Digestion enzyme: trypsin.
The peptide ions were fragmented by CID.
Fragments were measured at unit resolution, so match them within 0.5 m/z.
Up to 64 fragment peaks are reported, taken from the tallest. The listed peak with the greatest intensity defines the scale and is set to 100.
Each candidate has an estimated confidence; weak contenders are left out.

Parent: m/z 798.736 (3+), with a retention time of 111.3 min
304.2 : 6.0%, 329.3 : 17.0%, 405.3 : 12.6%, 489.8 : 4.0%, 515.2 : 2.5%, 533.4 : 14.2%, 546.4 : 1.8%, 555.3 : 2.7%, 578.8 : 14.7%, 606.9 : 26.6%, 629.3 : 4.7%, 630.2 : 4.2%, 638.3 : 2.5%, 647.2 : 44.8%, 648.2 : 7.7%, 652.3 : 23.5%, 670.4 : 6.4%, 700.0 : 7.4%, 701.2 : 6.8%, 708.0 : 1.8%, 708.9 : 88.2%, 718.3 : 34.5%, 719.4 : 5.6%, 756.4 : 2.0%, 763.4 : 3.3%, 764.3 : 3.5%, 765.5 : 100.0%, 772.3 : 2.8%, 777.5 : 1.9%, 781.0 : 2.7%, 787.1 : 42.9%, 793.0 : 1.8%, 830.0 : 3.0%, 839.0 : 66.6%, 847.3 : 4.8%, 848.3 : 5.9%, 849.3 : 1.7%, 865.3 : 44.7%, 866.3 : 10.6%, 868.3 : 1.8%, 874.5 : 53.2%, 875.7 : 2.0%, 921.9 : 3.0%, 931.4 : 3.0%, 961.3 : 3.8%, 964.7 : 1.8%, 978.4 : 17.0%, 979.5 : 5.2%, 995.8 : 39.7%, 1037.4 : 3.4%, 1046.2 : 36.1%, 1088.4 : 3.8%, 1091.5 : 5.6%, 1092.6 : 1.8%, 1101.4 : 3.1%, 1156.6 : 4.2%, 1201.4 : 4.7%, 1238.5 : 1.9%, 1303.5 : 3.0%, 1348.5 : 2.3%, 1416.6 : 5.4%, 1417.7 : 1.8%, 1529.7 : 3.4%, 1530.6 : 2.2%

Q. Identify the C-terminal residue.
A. R, arginine.

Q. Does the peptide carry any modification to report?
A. Yes, specifically a TMT 6/10/11-plex tag on the N-terminus and carbamidomethylation on C8.

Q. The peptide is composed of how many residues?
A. 18 residues in total.

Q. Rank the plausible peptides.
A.
  (tmt)-VPEDPTQC(cam)FLLFANQTER | 99%

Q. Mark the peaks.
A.
m/z 765.5: b11++
m/z 708.9: b10++
m/z 839.0: b12++
m/z 874.5: b13++
m/z 647.2: y5+
m/z 865.3: y7+
m/z 995.8: b15++
m/z 1046.2: b16++
m/z 718.3: y6+
m/z 652.3: b9++ or b4-H2O+
m/z 329.3: b1+
m/z 978.4: y8+
m/z 578.8: b8++
m/z 533.4: y4+
m/z 405.3: y3+
m/z 866.3: y7+ M+1
m/z 648.2: y5+ M+1
m/z 670.4: b4+
m/z 304.2: y2+
m/z 719.4: y6+ M+1
m/z 1091.5: y9+
m/z 1416.6: b10+
m/z 847.3: y7-H2O+
m/z 629.3: y5-H2O+
m/z 1156.6: b8+
m/z 489.8: y8++
m/z 1529.7: b11+
m/z 830.0: b12-H2O++
m/z 1303.5: b9+
m/z 555.3: b3+
m/z 515.2: y4-H2O+
m/z 1530.6: b11+ M+1
m/z 1417.7: b10+ M+1
m/z 1092.6: y9+ M+1

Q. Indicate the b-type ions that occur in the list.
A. b1, b3, b4, b8, b9, b10, b11, b12, b13, b15 and b16.

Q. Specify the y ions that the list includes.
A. y2, y3, y4, y5, y6, y7, y8 and y9.

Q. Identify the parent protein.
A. NADH-cytochrome b5 reductase 1 (Cyb5r1, Q9DB73), residues 201 to 218.

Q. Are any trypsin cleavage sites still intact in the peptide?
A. None.